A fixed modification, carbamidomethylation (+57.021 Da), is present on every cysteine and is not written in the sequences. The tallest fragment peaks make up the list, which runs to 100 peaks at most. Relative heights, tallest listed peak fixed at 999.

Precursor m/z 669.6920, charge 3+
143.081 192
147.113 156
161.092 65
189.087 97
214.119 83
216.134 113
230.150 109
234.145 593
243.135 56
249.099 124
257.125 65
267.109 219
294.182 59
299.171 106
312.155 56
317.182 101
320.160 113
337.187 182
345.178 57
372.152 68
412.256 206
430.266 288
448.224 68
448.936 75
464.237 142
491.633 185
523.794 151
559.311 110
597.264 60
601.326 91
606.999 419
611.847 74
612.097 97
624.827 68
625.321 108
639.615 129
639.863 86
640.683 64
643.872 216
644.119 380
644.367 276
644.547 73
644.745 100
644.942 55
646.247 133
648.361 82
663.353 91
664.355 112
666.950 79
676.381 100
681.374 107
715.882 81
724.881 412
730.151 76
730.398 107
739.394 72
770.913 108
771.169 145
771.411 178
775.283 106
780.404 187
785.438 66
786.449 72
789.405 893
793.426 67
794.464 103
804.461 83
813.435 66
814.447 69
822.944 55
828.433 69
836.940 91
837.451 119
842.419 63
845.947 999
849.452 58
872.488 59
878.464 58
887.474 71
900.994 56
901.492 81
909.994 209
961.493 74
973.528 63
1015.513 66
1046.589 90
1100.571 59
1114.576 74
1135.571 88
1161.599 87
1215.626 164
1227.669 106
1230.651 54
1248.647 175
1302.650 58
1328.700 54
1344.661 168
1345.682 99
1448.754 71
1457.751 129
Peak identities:
147.113,y1 +K
234.145,y2 +S
464.237,y4 +TE
648.361,y6 +AL
804.461,y7 +R
1046.589,y9 +LE
523.794,y9++
1161.599,y10 +D
1248.647,y11 +S
624.827,y11++
681.374,y12++ +L
1448.754,y13 +S
724.881,y13++
789.405,y14++ +E
845.947,y15++ +L
909.994,y16++ +K
606.999,y16+++
640.683,y17+++ +T
189.087,b2 +ST
317.182,b3 +K
430.266,b4 +L
559.311,b5 +E
961.493,b9
715.882,b13++
822.944,b15++ +LT
887.474,b16++ +E
216.134,y2-H2O
345.178,y3-H2O
786.449,y7-H2O
1230.651,y11-H2O
780.404,y14-H2O++
836.940,y15-H2O++
900.994,y16-H2O++
901.492,y16-NH3++
299.171,b3-H2O
412.256,b4-H2O
828.433,b8-H2O
878.464,b16-H2O++
161.092,a2
230.150,int TK
243.135,int LE
Ranked matches: {"STKLESLSDLERALTESK": 0.99}
PTMs: none
Theoretical neutral mass: 2006.0532 Da
Mass error: +0.5 ppm
Matched intensity: 53%
Source protein: Lysine-specific demethylase 5B (KDM5B, Q9UGL1)
Protein's organism: Homo sapiens
Residues whose order the peaks leave open: L10-E11

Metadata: Material from Homo sapiens was analysed. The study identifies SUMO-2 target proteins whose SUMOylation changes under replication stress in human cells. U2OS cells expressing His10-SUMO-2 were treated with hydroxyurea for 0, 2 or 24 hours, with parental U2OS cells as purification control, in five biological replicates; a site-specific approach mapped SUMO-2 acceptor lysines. Conditions of this sample: strain: U2OS; treatment: hydroxyurea; time: 24 h; extract: His10-SUMO-2 conjugate purification (denaturing). The digest was prepared with trypsin. Fragmentation type: HCD.